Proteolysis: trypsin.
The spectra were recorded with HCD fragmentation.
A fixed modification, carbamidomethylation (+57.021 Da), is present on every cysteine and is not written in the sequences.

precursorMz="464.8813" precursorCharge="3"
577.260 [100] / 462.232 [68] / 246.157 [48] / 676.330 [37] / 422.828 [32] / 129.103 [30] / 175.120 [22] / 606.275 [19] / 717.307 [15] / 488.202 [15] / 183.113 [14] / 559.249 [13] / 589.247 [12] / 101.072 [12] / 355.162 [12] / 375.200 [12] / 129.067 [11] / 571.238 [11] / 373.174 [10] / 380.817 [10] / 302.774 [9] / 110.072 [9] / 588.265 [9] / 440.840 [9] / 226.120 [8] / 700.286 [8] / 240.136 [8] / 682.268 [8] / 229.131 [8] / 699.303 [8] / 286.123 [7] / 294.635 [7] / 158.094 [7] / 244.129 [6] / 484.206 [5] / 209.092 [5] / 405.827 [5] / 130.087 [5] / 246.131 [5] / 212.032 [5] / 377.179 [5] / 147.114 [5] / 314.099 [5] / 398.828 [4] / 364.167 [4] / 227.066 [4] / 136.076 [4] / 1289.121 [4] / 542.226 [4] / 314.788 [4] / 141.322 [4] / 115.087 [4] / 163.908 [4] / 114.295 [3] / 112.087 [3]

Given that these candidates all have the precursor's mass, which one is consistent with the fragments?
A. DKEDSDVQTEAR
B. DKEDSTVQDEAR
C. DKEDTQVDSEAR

Result: C, DKEDTQVDSEAR. Totals of matched b and y ions: 6 for A, 6 for B and 11 for C.

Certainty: high
What each peak is:
immonium Q 101.072
immonium R-NH3 112.087
y(1)-NH3 158.094
y(1) 175.120
b(2)-H2O 226.120
y(2)-NH3 229.131
b(2) 244.129
y(2) 246.157
b(5)-H2O++ 286.123
b(3)-H2O 355.162
b(3) 373.174
y(3) 375.200
y(4) 462.232
b(4) 488.202
y(5)-H2O 559.249
b(5)-H2O 571.238
y(5) 577.260
b(5) 589.247
y(6) 676.330
b(6)-H2O 699.303
b(6)-NH3 700.286
b(6) 717.307